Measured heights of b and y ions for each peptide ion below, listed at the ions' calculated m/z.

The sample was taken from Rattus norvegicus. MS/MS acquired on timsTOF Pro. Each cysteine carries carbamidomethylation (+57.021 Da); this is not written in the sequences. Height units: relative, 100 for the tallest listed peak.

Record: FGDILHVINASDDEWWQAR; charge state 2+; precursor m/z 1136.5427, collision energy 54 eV
433.208 (100) (b4)
683.351 (58) (b6)
746.373 (61) (y5)
782.420 (27) (b7)
875.416 (65) (y6)
895.504 (52) (b8)
990.443 (53) (y7)
1105.470 (63) (y8)
1377.582 (22) (y11)

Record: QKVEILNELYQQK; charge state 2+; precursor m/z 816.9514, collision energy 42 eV
257.161 (76) (b2)
275.171 (69) (y2)
356.229 (27) (b3)
403.230 (58) (y3)
485.272 (20) (b4)
598.356 (73) (b5)
679.377 (55) (y5)
808.420 (100) (y6)
922.463 (37) (y7)
1035.547 (84) (y8)
1067.609 (7) (b9)
1148.631 (41) (y9)
1230.673 (28) (b10)
1277.674 (50) (y10)
1358.731 (54) (b11)
1376.742 (34) (y11)

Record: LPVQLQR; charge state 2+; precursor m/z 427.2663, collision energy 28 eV
303.178 (14) (y2)
310.213 (26) (b3)
416.262 (50) (y3)
438.271 (17) (b4)
544.320 (39) (y4)
643.389 (100) (y5)
740.441 (75) (y6)

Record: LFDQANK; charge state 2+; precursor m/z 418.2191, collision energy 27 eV
261.156 (72) (y2)
261.160 (89) (b2)
332.193 (43) (y3)
460.251 (46) (y4)
575.278 (85) (y5)
575.282 (100) (b5)
689.325 (50) (b6)
722.347 (45) (y6)

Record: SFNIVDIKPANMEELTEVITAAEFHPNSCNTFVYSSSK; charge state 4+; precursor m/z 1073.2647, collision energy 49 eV
349.151 (73) (b3)
462.235 (8) (b4)
561.303 (51) (b5)
730.366 (49) (b13^2+)
789.414 (63) (b7)
851.429 (44) (b15^2+)
917.509 (40) (b8)
987.936 (45) (y17^2+)
1016.009 (16) (b18^2+)
1023.455 (28) (y18^2+)
1032.500 (29) (y9)
1073.979 (36) (y19^2+)
1130.521 (100) (y20^2+)
1180.055 (47) (y21^2+)
1244.576 (15) (y22^2+)
1295.100 (34) (y23^2+)
1351.642 (40) (y24^2+)
1490.658 (6) (y13)

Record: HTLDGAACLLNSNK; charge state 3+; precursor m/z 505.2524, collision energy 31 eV
261.156 (54) (y2)
348.188 (55) (y3)
462.231 (50) (y4)
467.225 (60) (b4)
524.246 (52) (b5)
575.315 (59) (y5)
595.283 (90) (b6)
638.322 (21) (y12^2+)
666.321 (51) (b7)
688.399 (100) (y6)
826.351 (43) (b8)
939.435 (38) (b9)

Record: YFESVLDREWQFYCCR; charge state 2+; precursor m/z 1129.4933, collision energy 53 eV
440.182 (100) (b3)
805.312 (53) (y5)
933.371 (87) (y6)
1119.450 (63) (y7)
1325.616 (23) (b10)

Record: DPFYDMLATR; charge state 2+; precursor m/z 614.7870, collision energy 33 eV
213.087 (100) (b2)
347.204 (45) (y3)
360.155 (100) (b3)
460.288 (53) (y4)
523.219 (43) (b4)
591.328 (9) (y5)
706.355 (62) (y6)
869.419 (56) (y7)
1016.487 (39) (y8)

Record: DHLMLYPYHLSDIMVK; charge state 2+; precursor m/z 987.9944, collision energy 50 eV
366.177 (92) (b3)
377.222 (62) (y3)
490.306 (54) (y4)
497.218 (100) (b4)
610.302 (88) (b5)
692.365 (63) (y6)
773.365 (47) (b6)
870.418 (31) (b7)
942.508 (73) (y8)
1105.571 (59) (y9)
1170.540 (50) (b9)
1202.624 (80) (y10)
1478.771 (64) (y12)
1609.812 (11) (y13)

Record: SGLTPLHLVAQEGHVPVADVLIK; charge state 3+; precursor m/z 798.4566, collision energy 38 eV
260.197 (53) (y2)
359.193 (34) (b4)
472.349 (30) (y4)
569.329 (37) (b6)
574.345 (100) (y11^2+)
587.376 (23) (y5)
652.354 (43) (b13^2+)
658.413 (14) (y6)
720.883 (68) (b14^2+)
738.414 (46) (y14^2+)
770.418 (55) (b15^2+)
819.472 (41) (b8)
844.491 (61) (y16^2+)
854.535 (67) (y8)
913.020 (48) (y17^2+)
918.541 (16) (b9)
969.562 (66) (y18^2+)
989.578 (36) (b10)
1011.044 (37) (b20^2+)
1018.089 (36) (y19^2+)
1067.586 (40) (b21^2+)
1068.612 (25) (y20^2+)
1090.662 (31) (y10)
1125.154 (49) (y21^2+)